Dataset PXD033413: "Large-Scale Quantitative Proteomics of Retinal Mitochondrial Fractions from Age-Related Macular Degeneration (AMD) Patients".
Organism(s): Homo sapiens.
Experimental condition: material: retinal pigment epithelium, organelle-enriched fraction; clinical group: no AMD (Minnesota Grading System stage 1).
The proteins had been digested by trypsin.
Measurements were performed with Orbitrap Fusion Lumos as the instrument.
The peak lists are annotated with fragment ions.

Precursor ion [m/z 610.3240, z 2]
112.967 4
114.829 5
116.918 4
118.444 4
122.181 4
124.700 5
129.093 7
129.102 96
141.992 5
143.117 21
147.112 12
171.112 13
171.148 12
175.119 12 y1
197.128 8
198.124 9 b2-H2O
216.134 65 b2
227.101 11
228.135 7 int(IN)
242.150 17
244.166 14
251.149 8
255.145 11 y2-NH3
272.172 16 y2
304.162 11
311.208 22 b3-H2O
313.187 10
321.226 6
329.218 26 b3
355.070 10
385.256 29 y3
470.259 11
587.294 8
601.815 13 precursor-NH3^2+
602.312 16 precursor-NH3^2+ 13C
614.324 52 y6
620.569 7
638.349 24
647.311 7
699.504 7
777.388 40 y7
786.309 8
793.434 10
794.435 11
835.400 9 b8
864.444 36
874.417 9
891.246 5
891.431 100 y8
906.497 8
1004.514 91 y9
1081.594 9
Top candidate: SKINYGGDIPR (confident)
Elemental formula: C53H86N16O17; Precursor error: -1.8 ppm; Cleavages seen: 7 of 10; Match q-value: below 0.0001; Protein: SEC14-like protein 2 (SEC14L2, O76054); Position in protein: 256-266; Species: Homo sapiens; Measured neutral mass: 1218.633 Da; Order not fixed by the main ion series: S1-K2, G6-D8
Probably mixed in: GLANPEPAPEPK, charge 2, m/z 610.32; its peaks: 147.112 = y1 | 171.112 = b2 | 242.150 = b3 | 244.166 = y2 | 470.259 = y4 | 638.349 = y6 | 864.444 = y8